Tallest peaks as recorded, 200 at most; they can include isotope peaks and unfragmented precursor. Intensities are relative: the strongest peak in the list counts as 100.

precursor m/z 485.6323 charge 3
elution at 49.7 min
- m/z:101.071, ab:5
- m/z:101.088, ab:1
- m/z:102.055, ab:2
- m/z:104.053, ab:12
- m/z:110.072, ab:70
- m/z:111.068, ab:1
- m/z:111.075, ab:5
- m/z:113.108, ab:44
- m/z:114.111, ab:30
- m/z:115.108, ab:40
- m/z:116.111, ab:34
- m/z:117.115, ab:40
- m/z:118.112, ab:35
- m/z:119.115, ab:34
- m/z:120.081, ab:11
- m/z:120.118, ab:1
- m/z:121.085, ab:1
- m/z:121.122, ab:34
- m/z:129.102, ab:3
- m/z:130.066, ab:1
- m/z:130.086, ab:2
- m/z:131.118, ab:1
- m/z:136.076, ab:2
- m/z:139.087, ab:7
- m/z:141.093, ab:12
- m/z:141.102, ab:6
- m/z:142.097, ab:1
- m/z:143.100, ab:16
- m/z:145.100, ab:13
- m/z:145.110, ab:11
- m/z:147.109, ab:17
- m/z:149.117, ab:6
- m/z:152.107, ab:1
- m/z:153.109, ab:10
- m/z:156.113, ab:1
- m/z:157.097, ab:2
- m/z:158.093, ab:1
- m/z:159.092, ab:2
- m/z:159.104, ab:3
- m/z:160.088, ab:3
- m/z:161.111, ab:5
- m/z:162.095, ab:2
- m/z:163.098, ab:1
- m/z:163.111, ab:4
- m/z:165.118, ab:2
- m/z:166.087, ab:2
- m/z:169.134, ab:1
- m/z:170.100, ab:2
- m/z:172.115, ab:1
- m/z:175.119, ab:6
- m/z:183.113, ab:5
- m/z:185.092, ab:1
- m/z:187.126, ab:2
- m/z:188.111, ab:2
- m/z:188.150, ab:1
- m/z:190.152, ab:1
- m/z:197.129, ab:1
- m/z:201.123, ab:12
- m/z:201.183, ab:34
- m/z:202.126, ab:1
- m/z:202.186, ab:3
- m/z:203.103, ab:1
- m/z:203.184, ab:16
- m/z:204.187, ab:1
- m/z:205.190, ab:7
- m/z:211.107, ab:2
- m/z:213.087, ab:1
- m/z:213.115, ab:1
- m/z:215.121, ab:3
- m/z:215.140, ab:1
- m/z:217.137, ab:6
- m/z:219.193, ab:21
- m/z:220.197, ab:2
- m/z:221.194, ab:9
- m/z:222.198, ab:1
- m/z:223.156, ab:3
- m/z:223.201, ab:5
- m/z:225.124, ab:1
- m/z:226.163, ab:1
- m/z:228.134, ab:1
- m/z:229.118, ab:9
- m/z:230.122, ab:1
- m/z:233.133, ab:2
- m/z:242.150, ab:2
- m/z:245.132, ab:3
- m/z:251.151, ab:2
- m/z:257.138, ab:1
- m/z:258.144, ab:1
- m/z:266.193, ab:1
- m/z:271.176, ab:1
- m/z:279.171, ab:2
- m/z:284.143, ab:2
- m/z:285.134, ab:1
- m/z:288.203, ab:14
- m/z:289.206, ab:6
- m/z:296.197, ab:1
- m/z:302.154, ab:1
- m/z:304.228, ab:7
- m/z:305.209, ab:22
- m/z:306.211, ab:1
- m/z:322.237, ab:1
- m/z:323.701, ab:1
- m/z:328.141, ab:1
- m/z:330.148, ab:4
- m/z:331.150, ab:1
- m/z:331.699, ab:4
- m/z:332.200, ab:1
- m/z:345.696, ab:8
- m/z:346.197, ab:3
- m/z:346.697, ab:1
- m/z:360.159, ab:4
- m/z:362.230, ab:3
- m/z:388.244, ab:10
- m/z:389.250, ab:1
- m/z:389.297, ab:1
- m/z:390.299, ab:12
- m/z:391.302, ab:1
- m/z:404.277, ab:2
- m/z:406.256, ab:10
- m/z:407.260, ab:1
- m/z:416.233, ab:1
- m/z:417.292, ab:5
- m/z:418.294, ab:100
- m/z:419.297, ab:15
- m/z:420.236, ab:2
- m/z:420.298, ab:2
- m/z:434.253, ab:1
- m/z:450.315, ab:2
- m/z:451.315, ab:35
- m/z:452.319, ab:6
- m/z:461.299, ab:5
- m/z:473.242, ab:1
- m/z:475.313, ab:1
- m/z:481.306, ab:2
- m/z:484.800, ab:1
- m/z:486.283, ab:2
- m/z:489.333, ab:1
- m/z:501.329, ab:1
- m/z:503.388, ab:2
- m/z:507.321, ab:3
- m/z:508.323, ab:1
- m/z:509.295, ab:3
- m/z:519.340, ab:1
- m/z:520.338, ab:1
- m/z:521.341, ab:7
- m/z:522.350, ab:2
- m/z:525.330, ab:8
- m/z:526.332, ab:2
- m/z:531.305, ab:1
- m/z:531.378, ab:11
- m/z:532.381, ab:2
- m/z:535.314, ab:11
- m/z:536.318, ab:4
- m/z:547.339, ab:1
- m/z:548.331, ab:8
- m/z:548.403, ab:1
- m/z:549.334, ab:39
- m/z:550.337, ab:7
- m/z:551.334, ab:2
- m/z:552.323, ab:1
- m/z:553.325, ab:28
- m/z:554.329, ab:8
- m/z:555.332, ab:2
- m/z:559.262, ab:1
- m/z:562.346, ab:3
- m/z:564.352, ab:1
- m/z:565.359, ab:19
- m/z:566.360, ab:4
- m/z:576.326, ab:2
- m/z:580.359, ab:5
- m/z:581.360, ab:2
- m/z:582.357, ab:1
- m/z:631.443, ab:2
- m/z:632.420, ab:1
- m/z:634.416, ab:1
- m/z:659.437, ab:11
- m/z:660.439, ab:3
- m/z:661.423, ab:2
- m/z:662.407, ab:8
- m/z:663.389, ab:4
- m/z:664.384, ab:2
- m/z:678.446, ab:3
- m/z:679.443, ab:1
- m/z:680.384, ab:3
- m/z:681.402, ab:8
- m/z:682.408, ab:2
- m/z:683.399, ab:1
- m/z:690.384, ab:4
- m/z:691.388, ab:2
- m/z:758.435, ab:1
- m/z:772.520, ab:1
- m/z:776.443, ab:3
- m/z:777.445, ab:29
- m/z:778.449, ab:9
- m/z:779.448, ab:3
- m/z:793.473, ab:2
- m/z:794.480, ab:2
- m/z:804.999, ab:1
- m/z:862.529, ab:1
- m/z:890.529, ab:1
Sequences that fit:
1. (itraq8)-LMLDLNK(itraq8) (0.98)
Calculated monoisotopic mass: 1453.8788 Da
Precursor error: -2.6 ppm
Matched intensity: 48%
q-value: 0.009
Source protein: Trifunctional enzyme subunit beta, mitochondrial (HADHB, P55084)
Position in protein: 182-188
Taxon: Homo sapiens
Measured neutral mass: 1453.875 Da
Order not fixed by the main ion series: none
Explained peaks: 418.294 b1, 113.108 reporter, 117.115 reporter, 115.108 reporter, 549.334 b2, 118.112 reporter, 451.315 y1, 121.122 reporter, 119.115 reporter, 116.111 reporter, 114.111 reporter, 777.445 b4, 305.209 cleaved tag, 565.359 y2, 419.297 b1 isotope, 104.053 immonium M, 390.299 a1, 778.449 b4 isotope, 548.331 y2-NH3, 521.341 a2, 550.337 b2 isotope, 452.319 y1 isotope, 566.360 y2 isotope, 360.159 int. MLD, 678.446 y3, 779.448 b4 2nd isotope, 776.443 y4-NH3, 793.473 y4, 794.480 y4 isotope, 420.298 b1 2nd isotope, 661.423 y3-NH3, 306.211 cleaved tag isotope, 862.529 a5, 391.302 a1 isotope, 634.416 a3, 890.529 b5, 120.118 reporter, 473.242 int. MLDL, 226.163 y1²⁺

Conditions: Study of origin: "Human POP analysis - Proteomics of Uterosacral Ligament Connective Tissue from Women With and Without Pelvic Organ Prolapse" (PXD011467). Sampled organism(s): Homo sapiens. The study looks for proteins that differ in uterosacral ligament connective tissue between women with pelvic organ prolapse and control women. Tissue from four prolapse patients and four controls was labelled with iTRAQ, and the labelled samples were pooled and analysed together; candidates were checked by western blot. Experimental condition: material: uterosacral ligament connective tissue. Digestion protease: trypsin. Run on Q Exactive.